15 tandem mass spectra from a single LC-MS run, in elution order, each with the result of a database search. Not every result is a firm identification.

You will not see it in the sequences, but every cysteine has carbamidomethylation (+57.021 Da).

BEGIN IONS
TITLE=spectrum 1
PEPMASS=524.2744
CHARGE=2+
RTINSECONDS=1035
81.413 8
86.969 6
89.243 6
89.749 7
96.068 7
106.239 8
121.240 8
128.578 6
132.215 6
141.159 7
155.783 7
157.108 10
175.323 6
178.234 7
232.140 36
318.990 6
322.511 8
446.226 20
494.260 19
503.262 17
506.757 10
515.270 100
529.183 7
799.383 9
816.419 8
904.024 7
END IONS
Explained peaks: 232.140: y2 +GR, 816.419: b6, 157.108: y1-H2O, 799.383: b6-NH3, 515.270: p-H2O(2+)
Candidate sequences:
1. YRRPQDGR (prob. 0.60)
2. another sequence or form (prob. 0.40)
Neutral mass: 1046.534 Da

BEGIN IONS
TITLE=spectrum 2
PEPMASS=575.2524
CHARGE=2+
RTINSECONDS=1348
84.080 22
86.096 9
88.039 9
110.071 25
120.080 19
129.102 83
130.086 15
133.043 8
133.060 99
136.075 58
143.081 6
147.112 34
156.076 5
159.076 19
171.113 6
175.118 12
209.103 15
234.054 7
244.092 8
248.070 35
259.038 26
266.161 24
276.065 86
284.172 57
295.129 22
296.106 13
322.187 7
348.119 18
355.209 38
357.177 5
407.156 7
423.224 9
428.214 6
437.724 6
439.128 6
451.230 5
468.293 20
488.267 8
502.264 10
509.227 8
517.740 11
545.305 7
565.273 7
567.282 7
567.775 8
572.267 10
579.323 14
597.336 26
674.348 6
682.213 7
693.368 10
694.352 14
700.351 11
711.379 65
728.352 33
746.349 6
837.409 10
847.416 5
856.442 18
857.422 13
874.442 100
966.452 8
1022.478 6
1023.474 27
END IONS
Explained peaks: 147.112: y1 +K, 284.172: y2 +H, 355.209: y3 +A, 468.293: y4 +L, 597.336: y5 +E, 711.379: y6 +N, 874.442: y7 +Y, 437.724: y7(2+), 517.740: y8(2+) +C, 276.065: b2 +DC, 439.128: b3 +Y, 682.213: b5 +NE, 129.102: y1-H2O, 130.086: y1-NH3, 266.161: y2-H2O, 579.323: y5-H2O, 693.368: y6-H2O, 694.352: y6-NH3, 857.422: y7-NH3, 509.227: y8-NH3(2+), 88.039: a1, 248.070: a2, 209.103: internal AH, 244.092: internal NE, 322.187: internal LAH, 357.177: internal NEL, 407.156: internal YNE, 428.214: internal NELA, 451.230: internal ELAH, 84.080: imm K-NH3, 86.096: imm L/I, 110.071: imm H, 133.043: imm C(cam), 136.075: imm Y
Candidate sequences:
1. DCYNELAHK (prob. 0.99)
Modified residues: only the fixed ones; Precursor error: -1.6 ppm; Organism: Prevotella intermedia; Neutral mass: 1148.490 Da

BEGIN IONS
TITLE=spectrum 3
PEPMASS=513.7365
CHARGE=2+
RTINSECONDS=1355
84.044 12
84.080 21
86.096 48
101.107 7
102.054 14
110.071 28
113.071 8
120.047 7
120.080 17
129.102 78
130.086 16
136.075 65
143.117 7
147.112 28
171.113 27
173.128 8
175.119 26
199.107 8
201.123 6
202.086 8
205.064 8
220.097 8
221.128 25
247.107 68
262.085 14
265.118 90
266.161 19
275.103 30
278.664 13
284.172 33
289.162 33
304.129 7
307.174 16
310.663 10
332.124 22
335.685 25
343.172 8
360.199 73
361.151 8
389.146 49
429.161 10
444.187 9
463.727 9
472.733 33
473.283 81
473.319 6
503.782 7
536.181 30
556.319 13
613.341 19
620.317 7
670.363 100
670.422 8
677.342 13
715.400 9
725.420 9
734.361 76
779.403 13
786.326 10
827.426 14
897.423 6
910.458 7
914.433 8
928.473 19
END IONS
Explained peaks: 175.119: y1 +R, 289.162: y2 +N, 360.199: y3 +A, 473.283: y4 +L, 620.317: y5 +M[Oxidation], 310.663: y5(2+), 677.342: y6 +G, 734.361: y7 +G, 897.423: y8 +Y, 343.172: y3-NH3, 556.319: y5-CH4SO, 278.664: y5-CH4SO(2+), 613.341: y6-CH4SO, 670.363: y7-CH4SO, 275.103: b2-H2O, 332.124: b3-H2O, 389.146: b4-H2O, 536.181: b5-H2O, 102.054: a1, 265.118: a2, 205.064: internal GM[Oxidation], 262.085: internal GGM[Oxidation], 84.044: imm E-H2O, 86.096: imm L/I, 136.075: imm Y
Candidate sequences:
1. EYGGM[Oxidation]LANR (prob. 0.99)
Modified residues: oxidation on M5; Precursor error: -1.5 ppm; Organism: Prevotella intermedia; Neutral mass: 1025.458 Da

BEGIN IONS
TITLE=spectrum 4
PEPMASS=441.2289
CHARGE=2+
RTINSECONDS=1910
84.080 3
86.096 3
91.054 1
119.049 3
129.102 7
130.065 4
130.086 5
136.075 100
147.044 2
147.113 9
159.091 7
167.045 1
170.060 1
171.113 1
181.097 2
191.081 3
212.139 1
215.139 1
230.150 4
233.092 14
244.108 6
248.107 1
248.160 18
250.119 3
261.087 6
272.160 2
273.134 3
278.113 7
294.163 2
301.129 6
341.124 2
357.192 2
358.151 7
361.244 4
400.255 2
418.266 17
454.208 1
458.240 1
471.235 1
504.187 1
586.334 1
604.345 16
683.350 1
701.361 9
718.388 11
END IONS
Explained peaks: 147.113: y1 +K, 248.160: y2 +T, 361.244: y3 +L, 418.266: y4 +G, 604.345: y5 +W, 718.388: y6 +N, 278.113: b2 +YN, 129.102: y1-H2O, 130.086: y1-NH3, 230.150: y2-H2O, 400.255: y4-H2O, 586.334: y5-H2O, 294.163: y5-NH3(2+), 701.361: y6-NH3, 261.087: b2-NH3, 504.187: b4-NH3, 250.119: a2, 171.113: internal GL, 215.139: internal LT, 244.108: internal WG, 272.160: internal GLT, 273.134: internal NW-CO, 301.129: internal NW, 357.192: internal WGL, 358.151: internal NWG, 458.240: internal WGLT, 471.235: internal NWGL, 84.080: imm K-NH3, 86.096: imm L/I, 136.075: imm Y, 159.091: imm W
Candidate sequences:
1. YNWGLTK (prob. 0.99)
Modified residues: none; Precursor error: -1.2 ppm; Neutral mass: 880.443 Da

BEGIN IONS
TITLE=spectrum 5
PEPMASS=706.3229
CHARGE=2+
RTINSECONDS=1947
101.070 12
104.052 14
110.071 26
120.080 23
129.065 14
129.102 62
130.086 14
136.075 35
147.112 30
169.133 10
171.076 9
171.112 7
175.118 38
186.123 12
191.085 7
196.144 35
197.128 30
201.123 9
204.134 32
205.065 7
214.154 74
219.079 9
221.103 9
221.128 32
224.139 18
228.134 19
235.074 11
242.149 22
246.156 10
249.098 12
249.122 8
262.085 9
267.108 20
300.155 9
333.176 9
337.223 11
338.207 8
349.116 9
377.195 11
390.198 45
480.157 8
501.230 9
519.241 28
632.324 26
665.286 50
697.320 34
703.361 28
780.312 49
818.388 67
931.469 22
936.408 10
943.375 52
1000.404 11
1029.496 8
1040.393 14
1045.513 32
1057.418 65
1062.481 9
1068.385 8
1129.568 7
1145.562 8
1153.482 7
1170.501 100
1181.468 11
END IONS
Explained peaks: 175.118: y1 +R, 246.156: y2 +A, 377.195: y3 +M, 665.286: y5 +CQ, 780.312: y6 +D, 943.375: y7 +Y, 1057.418: y8 +N, 1170.501: y9 +L, 242.149: b2 +QI, 1040.393: y8-NH3, 1153.482: y9-NH3, 224.139: b2-H2O, 337.223: b3-H2O, 338.207: b3-NH3, 101.070: a1, 214.154: a2, 697.320: p-H2O(2+), 228.134: internal LN, 104.052: imm M, 136.075: imm Y
Candidate sequences:
1. QILNYDCQMAR (prob. 0.80)
2. QIINYDCQMAR (prob. 0.20)
Neutral mass: 1410.631 Da
Probable second peptide in the scan: M[Oxidation]SMNLDALEGEGK, charge 2, m/z 705.81; its peaks: 147.112: y1, 204.134: y2, 235.074: b2, 333.176: y3, 390.198: y4, 480.157: b4, 519.241: y5, 632.324: y6, 703.361: y7, 818.388: y8, 931.469: y9, 1045.513: y10

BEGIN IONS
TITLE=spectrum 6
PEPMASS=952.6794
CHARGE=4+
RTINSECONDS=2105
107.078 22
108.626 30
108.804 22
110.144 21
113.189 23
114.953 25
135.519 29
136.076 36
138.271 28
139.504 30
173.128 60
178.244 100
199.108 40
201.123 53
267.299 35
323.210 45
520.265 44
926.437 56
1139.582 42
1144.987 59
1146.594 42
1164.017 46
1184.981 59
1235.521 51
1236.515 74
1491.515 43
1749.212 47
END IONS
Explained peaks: 199.108: y4(3+), 1184.981: y21(2+), 1235.521: y22(2+) +T, 201.123: b2 +VT, 173.128: a2, 136.076: imm Y
Candidate sequences:
1. VTPAGTTPWTNIVTSGQDEGEDTHGPSM[Oxidation]NSERYEK (prob. 0.60)
2. another sequence or form (prob. 0.40)
Neutral mass: 3806.688 Da

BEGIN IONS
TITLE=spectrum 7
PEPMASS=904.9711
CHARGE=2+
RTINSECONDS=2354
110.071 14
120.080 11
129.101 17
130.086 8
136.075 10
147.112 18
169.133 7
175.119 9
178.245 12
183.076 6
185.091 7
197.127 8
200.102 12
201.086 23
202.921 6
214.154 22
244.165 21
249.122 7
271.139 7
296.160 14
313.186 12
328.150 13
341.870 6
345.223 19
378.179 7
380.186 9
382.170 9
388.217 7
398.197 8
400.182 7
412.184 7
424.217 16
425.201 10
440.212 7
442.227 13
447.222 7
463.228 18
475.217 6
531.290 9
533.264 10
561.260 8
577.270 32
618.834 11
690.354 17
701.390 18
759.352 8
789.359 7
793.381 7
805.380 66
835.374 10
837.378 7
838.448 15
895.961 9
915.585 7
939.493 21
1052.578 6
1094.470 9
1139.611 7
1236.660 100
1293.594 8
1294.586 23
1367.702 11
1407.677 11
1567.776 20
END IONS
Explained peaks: 175.119: y1 +R, 345.223: y3 +VA, 531.290: y5 +AD, 701.390: y7 +GI, 838.448: y8 +H, 939.493: y9 +T, 1052.578: y10 +I, 1139.611: y11 +S, 1236.660: y12 +P, 618.834: y12(2+), 1367.702: y13 +M, 1567.776: y15 +AE, 313.186: b3 +QIA, 442.227: b4 +E, 296.160: b3-NH3, 424.217: b4-H2O, 425.201: b4-NH3, 214.154: a2, 895.961: p-H2O(2+), 183.076: internal AE-H2O, 185.091: internal PS, 201.086: internal AE, 110.071: imm H
Candidate sequences:
1. QIAEMPSITHGIADVAR (prob. 0.99)
Modified residues: none; Precursor error: +1.4 ppm; Neutral mass: 1807.928 Da

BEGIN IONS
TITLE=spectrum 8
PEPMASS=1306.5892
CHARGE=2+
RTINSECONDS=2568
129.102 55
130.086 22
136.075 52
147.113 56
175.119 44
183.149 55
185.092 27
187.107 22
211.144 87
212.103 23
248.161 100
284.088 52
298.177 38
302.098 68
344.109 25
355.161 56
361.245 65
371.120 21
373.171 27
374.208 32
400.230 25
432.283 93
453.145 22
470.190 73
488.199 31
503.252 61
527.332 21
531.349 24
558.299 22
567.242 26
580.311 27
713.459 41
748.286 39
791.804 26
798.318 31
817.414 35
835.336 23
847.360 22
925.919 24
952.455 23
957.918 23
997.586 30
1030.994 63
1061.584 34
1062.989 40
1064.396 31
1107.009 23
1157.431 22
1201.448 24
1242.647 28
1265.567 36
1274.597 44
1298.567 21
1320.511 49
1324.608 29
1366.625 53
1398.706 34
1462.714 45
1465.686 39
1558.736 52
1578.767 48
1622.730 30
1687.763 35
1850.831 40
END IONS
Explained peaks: 147.113: y1 +K, 248.161: y2 +T, 361.245: y3 +L, 432.283: y4 +A, 531.349: y5 +V, 1061.584: y9, 1462.714: y13, 1622.730: y14 +C, 957.918: y16(2+) +YE, 1062.989: y18(2+) +PL, 302.098: b3 +EGD, 488.199: b5 +VS, 129.102: y1-H2O, 130.086: y1-NH3, 713.459: y7-CH4SO, 997.586: y9-CH4SO, 1398.706: y13-CH4SO, 1558.736: y14-CH4SO, 1850.831: y16-CH4SO, 925.919: y16-CH4SO(2+), 1030.994: y18-CH4SO(2+), 284.088: b3-H2O, 470.190: b5-H2O, 567.242: b6-H2O, 298.177: internal SPL, 374.208: internal PLY, 453.145: internal YEC, 503.252: internal PLYE, 136.075: imm Y
Candidate sequences:
1. EGDVSPLYECGDNDHFM[Oxidation]VVALTK (prob. 0.98)
Modified residues: oxidation on M17; Precursor error: +2.6 ppm; Neutral mass: 2611.164 Da

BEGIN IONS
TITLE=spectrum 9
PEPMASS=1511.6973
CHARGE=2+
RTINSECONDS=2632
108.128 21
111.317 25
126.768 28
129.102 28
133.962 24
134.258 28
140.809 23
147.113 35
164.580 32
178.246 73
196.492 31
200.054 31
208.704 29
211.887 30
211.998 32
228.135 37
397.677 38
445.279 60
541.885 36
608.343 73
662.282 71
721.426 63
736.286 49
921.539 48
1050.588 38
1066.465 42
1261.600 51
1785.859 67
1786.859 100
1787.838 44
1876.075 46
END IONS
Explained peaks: 147.113: y1 +K, 445.279: y4 +NAL, 608.343: y5 +Y, 721.426: y6 +L, 921.539: y8 +TV, 1050.588: y9 +E, 1785.859: y16, 129.102: y1-H2O, 662.282: b6-NH3, 1786.859: y16 iso1
Candidate sequences:
1. VSTNYNIESNDPAEDDHAETVLYNALK (prob. 0.90)
Modified residues: none; Precursor error: -1.3 ppm; Neutral mass: 3021.380 Da

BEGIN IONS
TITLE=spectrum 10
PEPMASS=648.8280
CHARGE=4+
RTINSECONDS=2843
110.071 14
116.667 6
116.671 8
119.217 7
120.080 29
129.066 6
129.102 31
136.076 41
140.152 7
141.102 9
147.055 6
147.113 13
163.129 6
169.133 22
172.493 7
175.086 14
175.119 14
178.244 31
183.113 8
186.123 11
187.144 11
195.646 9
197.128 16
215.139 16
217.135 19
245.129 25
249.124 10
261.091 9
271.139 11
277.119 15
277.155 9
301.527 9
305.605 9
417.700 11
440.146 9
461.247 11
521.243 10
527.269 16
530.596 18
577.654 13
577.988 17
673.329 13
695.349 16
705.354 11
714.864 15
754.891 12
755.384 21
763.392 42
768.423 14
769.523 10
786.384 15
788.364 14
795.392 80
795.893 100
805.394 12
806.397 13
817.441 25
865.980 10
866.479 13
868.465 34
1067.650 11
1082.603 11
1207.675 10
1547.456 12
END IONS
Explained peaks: 175.119: y1 +R, 527.269: y4 +HNT, 673.329: y11(2+), 795.392: y13(2+) +PF, 530.596: y13(3+), 245.129: b2 +LM, 521.243: b4 +EF, 805.394: b7 +LGN, 763.392: y13-CH4SO(2+), 786.384: y13-H2O(2+), 788.364: b7-NH3, 217.135: a2, 271.139: internal GNV, 110.071: imm H, 120.080: imm F, 795.893: y13(2+) iso1
Candidate sequences:
1. LMEFLGNVVPFVSEM[Oxidation]DKIHNTR (prob. 0.90)
Modified residues: oxidation on M15; Precursor error: -1.8 ppm; Neutral mass: 2591.283 Da

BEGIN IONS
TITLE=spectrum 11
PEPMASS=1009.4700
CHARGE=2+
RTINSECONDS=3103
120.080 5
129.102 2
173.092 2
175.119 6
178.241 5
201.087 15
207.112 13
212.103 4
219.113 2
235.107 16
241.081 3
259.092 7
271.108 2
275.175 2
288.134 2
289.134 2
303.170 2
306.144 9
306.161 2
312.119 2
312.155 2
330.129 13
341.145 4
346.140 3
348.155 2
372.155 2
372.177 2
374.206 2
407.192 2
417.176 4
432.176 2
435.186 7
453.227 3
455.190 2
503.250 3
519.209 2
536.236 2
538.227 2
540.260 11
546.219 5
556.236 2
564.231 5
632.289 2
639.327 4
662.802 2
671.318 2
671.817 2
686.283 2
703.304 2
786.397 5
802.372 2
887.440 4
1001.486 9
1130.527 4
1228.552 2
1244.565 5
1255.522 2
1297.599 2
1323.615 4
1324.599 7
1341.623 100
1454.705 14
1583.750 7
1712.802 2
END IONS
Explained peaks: 175.119: y1 +R, 306.161: y2 +M, 453.227: y3 +F, 540.260: y4 +S, 639.327: y5 +V, 786.397: y6 +F, 887.440: y7 +T, 1001.486: y8 +N, 1130.527: y9 +E, 1244.565: y10 +N, 1341.623: y11 +P, 671.318: y11(2+), 1454.705: y12 +L, 1583.750: y13 +E, 235.107: b2 +SF, 306.144: b3 +A, 435.186: b4 +E, 564.231: b5 +E, 289.134: y2-NH3, 1323.615: y11-H2O, 1324.599: y11-NH3, 662.802: y11-NH3(2+), 288.134: b3-H2O, 417.176: b4-H2O, 546.219: b5-H2O, 207.112: a2, 407.192: a4, 536.236: a5, 173.092: internal AE-CO, 201.087: internal AE, 212.103: internal PN, 219.113: internal FA, 241.081: internal EE-H2O, 259.092: internal EE, 312.119: internal AEE-H2O, 330.129: internal AEE, 341.145: internal PNE, 348.155: internal FAE, 372.177: internal EEL, 455.190: internal PNEN, 556.236: internal PNENT, 703.304: internal PNENTF, 120.080: imm F, 671.817: y11(2+) iso1
Candidate sequences:
1. SFAEELPNENTFVSFMR (prob. 0.99)
Modified residues: none; Precursor error: +0.2 ppm; Neutral mass: 2016.925 Da

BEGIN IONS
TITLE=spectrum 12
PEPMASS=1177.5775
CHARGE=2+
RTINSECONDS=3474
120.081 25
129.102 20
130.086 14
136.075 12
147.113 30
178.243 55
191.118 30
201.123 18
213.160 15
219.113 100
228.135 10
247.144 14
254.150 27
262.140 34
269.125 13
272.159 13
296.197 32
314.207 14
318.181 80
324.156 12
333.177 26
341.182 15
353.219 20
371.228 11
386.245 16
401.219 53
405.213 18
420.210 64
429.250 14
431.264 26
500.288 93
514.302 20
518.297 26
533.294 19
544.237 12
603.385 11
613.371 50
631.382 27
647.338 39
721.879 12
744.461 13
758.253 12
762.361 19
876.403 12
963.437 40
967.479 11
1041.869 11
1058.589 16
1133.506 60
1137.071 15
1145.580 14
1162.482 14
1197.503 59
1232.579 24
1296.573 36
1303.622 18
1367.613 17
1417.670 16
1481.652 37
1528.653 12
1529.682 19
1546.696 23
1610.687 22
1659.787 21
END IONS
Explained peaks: 147.113: y1 +K, 262.140: y2 +D, 333.177: y3 +A, 420.210: y4 +S, 533.294: y5 +L, 647.338: y6 +N, 762.361: y7 +D, 876.403: y8 +N, 963.437: y9 +S, 1197.503: y11 +SM[Oxidation], 1296.573: y12 +V, 1367.613: y13 +A, 1481.652: y14 +N, 1610.687: y15 +E, 219.113: b2 +AF, 318.181: b3 +V, 431.264: b4 +L, 518.297: b5 +S, 631.382: b6 +L, 744.461: b7 +I, 1058.589: b10 +ENA, 129.102: y1-H2O, 130.086: y1-NH3, 1133.506: y11-CH4SO, 1232.579: y12-CH4SO, 1546.696: y15-CH4SO, 1659.787: y16-CH4SO, 500.288: b5-H2O, 613.371: b6-H2O, 191.118: a2, 603.385: a6, 1145.580: p-CH4SO(2+), 201.123: internal LS, 213.160: internal VL, 228.135: internal NL, 247.144: internal FV, 254.150: internal LSA-H2O, 272.159: internal LSA, 296.197: internal LSL-H2O, 314.207: internal LSL, 120.081: imm F
Candidate sequences:
1. AFVLSLIENAVSM[Oxidation]SNDNLSADK (prob. 0.99)
Modified residues: oxidation on M13; Precursor error: -2.8 ppm; Neutral mass: 2353.140 Da

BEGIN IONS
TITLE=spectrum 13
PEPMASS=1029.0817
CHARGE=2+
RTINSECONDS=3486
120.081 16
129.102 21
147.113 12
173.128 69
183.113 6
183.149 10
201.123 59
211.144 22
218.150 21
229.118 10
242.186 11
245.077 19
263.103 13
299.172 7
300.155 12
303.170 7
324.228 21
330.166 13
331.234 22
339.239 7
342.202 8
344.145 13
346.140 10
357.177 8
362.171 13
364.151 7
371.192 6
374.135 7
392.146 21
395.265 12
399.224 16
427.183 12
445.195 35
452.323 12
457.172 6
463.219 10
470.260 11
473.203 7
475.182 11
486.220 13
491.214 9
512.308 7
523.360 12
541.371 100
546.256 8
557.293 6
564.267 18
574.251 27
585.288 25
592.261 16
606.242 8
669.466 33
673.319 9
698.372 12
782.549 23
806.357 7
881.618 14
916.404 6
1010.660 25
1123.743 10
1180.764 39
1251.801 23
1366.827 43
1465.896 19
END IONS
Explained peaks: 147.113: y1 +K, 218.150: y2 +A, 331.234: y3 +I, 541.371: y5 +PI, 669.466: y6 +K, 782.549: y7 +L, 881.618: y8 +V, 1010.660: y9 +E, 1123.743: y10 +I, 1180.764: y11 +G, 1251.801: y12 +A, 1366.827: y13 +D, 1465.896: y14 +V, 201.123: b2 +TV, 330.166: b3 +E, 445.195: b4 +D, 592.261: b5 +F, 806.357: b7 +VD, 129.102: y1-H2O, 183.113: b2-H2O, 427.183: b4-H2O, 574.251: b5-H2O, 673.319: b6-H2O, 916.404: b9-H2O, 173.128: a2, 564.267: a5, 183.149: internal PI-CO, 211.144: internal PI, 229.118: internal VE, 242.186: internal LK, 245.077: internal ED, 263.103: internal DF, 300.155: internal GIE, 324.228: internal PII, 339.239: internal LKP, 342.202: internal IEV, 344.145: internal VED, 357.177: internal DAGI, 362.171: internal DFV, 371.192: internal AGIE, 374.135: internal EDF-H2O, 392.146: internal EDF, 395.265: internal PIIA, 399.224: internal GIEV, 452.323: internal LKPI, 491.214: internal VEDF, 120.081: imm F
Candidate sequences:
1. TVEDFVDAGIEVLKPIIAK (prob. 0.99)
Modified residues: none; Precursor error: +1.6 ppm; Neutral mass: 2056.149 Da

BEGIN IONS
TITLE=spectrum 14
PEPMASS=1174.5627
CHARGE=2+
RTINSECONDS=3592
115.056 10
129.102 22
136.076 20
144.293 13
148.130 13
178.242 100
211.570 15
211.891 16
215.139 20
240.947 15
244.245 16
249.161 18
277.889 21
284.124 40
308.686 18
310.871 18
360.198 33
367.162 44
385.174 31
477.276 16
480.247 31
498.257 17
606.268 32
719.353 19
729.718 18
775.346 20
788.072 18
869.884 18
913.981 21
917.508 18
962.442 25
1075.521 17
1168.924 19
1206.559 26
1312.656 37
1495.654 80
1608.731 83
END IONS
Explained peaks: 360.198: y3 +ANR, 606.268: y5 +MD, 719.353: y6 +L, 962.442: y8 +NE, 1075.521: y9 +I, 1206.559: y10 +M, 1495.654: y13 +SSD, 1608.731: y14 +I, 215.139: a2, 284.124: internal PAD, 385.174: internal PADT, 498.257: internal PADTI
Candidate sequences:
1. ELPADTIISSDMINELMDANR (prob. 0.90)
Modified residues: none; Precursor error: +3.1 ppm; Organism: Prevotella intermedia; Neutral mass: 2347.111 Da

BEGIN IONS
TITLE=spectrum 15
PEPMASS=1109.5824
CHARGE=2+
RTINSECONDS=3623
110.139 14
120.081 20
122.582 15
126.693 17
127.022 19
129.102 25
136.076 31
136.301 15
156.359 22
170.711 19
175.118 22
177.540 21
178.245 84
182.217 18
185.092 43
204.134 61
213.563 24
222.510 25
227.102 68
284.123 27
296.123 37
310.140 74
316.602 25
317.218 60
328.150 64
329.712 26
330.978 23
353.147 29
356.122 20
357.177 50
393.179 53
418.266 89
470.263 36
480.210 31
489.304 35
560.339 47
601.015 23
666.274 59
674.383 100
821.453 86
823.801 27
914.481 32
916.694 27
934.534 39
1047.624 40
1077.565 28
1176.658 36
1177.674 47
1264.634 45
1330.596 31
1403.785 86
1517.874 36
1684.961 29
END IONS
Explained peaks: 204.134: y2 +GK, 317.218: y3 +L, 418.266: y4 +T, 489.304: y5 +A, 560.339: y6 +A, 674.383: y7 +N, 821.453: y8 +F, 934.534: y9 +L, 1047.624: y10 +L, 1176.658: y11 +E, 1403.785: y13 +NL, 129.102: y1-H2O, 353.147: b4-H2O, 310.140: internal PET-H2O, 328.150: internal PET, 357.177: internal NLE, 470.263: internal INLE, 120.081: imm F
Candidate sequences:
1. ADSPETTINLELLFNAATLGK (prob. 0.99)
Modified residues: none; Precursor error: -1.2 ppm; Neutral mass: 2217.150 Da

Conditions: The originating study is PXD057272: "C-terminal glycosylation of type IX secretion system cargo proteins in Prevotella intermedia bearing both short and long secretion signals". Sample: Prevotella intermedia ATCC 25611 = DSM 20706. Sample details: strain: ATCC 25611; medium: brain-heart infusion and tryptic soy broth with hemin, vitamin K and cysteine; time: 24 h growth. The digesting enzyme was trypsin. The mass spectrometer used for acquisition was Orbitrap Fusion Lumos.